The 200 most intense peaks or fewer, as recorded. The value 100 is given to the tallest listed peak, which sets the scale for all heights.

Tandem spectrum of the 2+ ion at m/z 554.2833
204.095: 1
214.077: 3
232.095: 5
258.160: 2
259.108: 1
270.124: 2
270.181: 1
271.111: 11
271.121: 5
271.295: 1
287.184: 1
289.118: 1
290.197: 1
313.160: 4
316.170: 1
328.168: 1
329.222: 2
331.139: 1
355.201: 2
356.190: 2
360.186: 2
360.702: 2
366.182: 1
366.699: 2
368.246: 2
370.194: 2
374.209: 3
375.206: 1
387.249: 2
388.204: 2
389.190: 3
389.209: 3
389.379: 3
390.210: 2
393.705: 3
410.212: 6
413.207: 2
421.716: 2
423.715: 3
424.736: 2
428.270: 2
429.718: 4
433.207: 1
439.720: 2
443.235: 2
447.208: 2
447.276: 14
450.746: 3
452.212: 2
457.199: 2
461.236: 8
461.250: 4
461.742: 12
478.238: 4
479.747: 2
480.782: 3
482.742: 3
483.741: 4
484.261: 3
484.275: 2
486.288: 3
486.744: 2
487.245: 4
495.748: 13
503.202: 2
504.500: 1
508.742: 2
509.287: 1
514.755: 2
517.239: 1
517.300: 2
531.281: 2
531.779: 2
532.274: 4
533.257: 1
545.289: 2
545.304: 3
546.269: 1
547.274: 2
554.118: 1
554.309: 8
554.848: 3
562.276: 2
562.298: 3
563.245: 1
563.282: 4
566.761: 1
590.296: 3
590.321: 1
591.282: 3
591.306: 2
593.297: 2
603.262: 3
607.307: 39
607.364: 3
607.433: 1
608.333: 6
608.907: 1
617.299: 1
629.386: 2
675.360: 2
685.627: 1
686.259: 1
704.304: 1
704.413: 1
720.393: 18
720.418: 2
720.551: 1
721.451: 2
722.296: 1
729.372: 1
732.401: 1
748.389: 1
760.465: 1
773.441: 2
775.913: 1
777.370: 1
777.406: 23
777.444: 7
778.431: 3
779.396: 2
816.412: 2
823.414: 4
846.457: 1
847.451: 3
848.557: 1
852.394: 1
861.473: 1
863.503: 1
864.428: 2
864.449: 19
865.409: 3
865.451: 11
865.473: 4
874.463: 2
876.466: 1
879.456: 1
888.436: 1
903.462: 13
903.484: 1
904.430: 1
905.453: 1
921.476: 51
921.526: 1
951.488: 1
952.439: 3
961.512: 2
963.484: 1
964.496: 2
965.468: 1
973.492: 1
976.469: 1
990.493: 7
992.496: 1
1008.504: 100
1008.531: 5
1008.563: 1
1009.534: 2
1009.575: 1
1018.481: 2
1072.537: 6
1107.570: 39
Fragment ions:
232.095	int. SGS
289.118	int. SGSG
313.160	b4-H2O
360.702	y5²⁺
389.209	y6²⁺
423.715	y7-H2O²⁺
447.276	y3
461.236	y8²⁺
495.748	y9-H2O²⁺
545.289	prec-H2O²⁺
607.307	y4
720.393	y5
777.406	y6
864.428	y7
903.462	y8-H2O
904.430	y8-NH3
921.476	y8
990.493	y9-H2O
1008.504	y9
1107.570	prec
Call: VSGSGIC(+57.02)SK(+57.02)R
Est. probability: 70%
Neutral mass: 1106.552 Da

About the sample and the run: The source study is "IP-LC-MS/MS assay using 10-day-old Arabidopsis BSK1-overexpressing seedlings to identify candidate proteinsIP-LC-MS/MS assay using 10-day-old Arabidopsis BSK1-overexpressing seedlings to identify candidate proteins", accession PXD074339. Organism: Arabidopsis thaliana. Experimental condition: material: seedlings; time: 10 days; extract: anti-GFP immunoprecipitation. Protein cleavage by trypsin. Run on timsTOF Pro, fragmented with CID.